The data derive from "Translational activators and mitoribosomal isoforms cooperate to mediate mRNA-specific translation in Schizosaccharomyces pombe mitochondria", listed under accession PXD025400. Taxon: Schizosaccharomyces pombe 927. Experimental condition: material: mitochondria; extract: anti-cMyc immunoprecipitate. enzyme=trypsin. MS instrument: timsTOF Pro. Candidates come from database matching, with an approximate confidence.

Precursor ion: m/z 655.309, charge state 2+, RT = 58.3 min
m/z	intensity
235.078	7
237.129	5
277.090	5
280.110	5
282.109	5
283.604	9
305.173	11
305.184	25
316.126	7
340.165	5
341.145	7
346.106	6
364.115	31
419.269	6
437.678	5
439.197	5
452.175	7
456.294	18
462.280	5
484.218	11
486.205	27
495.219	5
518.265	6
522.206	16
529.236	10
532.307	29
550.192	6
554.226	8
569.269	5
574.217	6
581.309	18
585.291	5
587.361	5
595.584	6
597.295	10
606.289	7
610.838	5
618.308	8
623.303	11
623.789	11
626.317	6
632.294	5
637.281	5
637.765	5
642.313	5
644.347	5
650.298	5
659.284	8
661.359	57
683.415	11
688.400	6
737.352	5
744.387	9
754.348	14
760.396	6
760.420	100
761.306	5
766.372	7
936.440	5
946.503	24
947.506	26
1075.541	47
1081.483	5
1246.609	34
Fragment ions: 305.184 -> y3 +ASK | 532.307 -> y5 +NI | 661.359 -> y6 +E | 760.420 -> y7 +V | 946.503 -> y8 +W | 1075.541 -> y9 +E | 235.078 -> b2 +SM(+15.99) | 364.115 -> b3 +E | 550.192 -> b4 +W | 346.106 -> b3-H2O | 522.206 -> a4 | 529.236 -> int. WVEN | 947.506 -> y8 iso1
ID: SM(+15.99)EWVENIASK - very strong, 99%
Mods: oxidation on M2 | Molecular formula: C56H88N14O20S | Monoisotopic mass: 1308.6020 Da | Organism: Schizosaccharomyces pombe | Observed mass: 1308.603 Da | Order not fixed by the main ion series: S1-M2, N7-I8, A9-K11